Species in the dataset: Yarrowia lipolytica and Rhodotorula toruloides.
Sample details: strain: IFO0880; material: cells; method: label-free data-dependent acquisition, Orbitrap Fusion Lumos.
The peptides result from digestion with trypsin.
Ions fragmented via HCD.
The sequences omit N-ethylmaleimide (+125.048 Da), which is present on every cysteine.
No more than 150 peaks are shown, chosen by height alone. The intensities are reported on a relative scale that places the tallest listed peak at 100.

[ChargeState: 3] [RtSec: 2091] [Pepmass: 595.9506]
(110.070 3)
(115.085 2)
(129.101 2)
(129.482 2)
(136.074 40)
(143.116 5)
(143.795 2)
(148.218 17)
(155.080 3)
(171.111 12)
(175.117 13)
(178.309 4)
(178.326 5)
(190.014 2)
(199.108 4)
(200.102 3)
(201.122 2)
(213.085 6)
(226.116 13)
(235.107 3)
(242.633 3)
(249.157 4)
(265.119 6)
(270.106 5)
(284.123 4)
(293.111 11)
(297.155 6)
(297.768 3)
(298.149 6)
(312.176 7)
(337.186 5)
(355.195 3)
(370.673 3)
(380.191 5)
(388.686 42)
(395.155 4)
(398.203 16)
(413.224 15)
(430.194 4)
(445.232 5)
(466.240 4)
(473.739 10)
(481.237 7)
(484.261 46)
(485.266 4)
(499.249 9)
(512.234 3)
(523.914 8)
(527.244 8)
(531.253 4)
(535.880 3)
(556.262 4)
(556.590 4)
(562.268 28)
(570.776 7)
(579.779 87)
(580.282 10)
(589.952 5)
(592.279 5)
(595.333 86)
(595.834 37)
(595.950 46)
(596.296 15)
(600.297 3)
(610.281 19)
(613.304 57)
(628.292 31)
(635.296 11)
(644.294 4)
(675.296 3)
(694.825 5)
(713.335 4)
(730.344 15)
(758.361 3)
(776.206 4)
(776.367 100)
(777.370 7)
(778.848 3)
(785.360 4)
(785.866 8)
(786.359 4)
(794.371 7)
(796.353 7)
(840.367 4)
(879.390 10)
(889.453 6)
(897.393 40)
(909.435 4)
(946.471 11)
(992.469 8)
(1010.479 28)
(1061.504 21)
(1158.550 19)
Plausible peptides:
#1 TPQATEPN[+0.9840]GIYEATHR [near certain]
Modified residues: deamidation on N8 | Theoretical neutral mass: 1784.8329 Da | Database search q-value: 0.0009 | Protein match: Salivary gland secretion 1 (FGENESH: predicted gene_14.135, A0A0K3CM42) | Organism: Rhodotorula toruloides | Neutral mass: 1784.830 Da
Marked peaks:
* 175.117 = y1 +R
* 312.176 = y2 +H
* 413.224 = y3 +T
* 484.261 = y4 +A
* 242.633 = y4++
* 613.304 = y5 +E
* 776.367 = y6 +Y
* 388.686 = y6++
* 889.453 = y7 +I
* 445.232 = y7++
* 946.471 = y8 +G
* 473.739 = y8++
* 1061.504 = y9 +N[+0.9840]
* 531.253 = y9++
* 1158.550 = y10 +P
* 579.779 = y10++
* 644.294 = y11++ +E
* 694.825 = y12++ +T
* 730.344 = y13++ +A
* 794.371 = y14++ +Q
* 562.268 = y15+++ +P
* 199.108 = b2 +TP
* 398.203 = b4 +QA
* 499.249 = b5 +T
* 628.292 = b6 +E
* 840.367 = b8 +PN[+0.9840]
* 897.393 = b9 +G
* 1010.479 = b10 +I
* 298.149 = y5-H2O++
* 758.361 = y6-H2O
* 570.776 = y10-H2O++
* 635.296 = y11-H2O++
* 785.360 = y14-H2O++
* 785.866 = y14-NH3++
* 380.191 = b4-H2O
* 481.237 = b5-H2O
* 610.281 = b6-H2O
* 879.390 = b9-H2O
* 992.469 = b10-H2O
* 171.111 = a2
* 600.297 = a6
* 589.952 = prec-H2O+++
* 595.950 = prec+++
* 200.102 = int. QA
* 213.085 = int. PN[+0.9840]
* 226.116 = int. PQ
* 265.119 = int. YE-CO
* 270.106 = int. PN[+0.9840]G
* 293.111 = int. YE
* 297.155 = int. PQA
* 430.194 = int. QATE
* 527.244 = int. PQATE
* 675.296 = int. PN[+0.9840]GIYE
* 110.070 = imm H
* 136.074 = imm Y
* 485.266 = y4 M+1
* 580.282 = y10++ M+1
* 777.370 = y6 M+1